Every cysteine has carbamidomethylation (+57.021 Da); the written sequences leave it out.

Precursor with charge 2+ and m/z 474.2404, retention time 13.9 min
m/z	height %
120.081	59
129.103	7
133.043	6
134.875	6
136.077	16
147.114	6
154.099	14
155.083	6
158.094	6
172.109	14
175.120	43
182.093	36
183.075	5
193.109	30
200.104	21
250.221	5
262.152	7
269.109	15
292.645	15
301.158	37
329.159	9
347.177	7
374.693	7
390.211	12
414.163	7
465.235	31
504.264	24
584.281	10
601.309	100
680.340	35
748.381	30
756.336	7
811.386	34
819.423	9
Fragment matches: 120.081 imm. F, 158.094 y1-NH3+, 172.109 a2+, 175.120 y1+, 182.093 b2-H2O+, 183.075 b2-NH3+, 200.104 b2+, 292.645 y6-NH3++, 301.158 y6++, 329.159 b3-H2O+, 347.177 b3+, 374.693 y7++, 465.235 precursor-H2O++, 584.281 b6-H2O+, 601.309 y6+, 748.381 y7+, 756.336 b8-NH3+, 819.423 y8+
Putative peptide: QAFPASGNR
How sure: firm, 98%
Chemical formula: C40H62N14O13; Mass error: +4.4 ppm; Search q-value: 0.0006; Residues the ladder does not order: P4-N8

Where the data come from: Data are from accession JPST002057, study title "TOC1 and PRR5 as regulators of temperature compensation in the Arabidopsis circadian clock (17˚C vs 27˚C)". Derived from Arabidopsis thaliana. Cleavage enzyme: trypsin. Fragmentation: HCD; instrument: Orbitrap Exploris 480.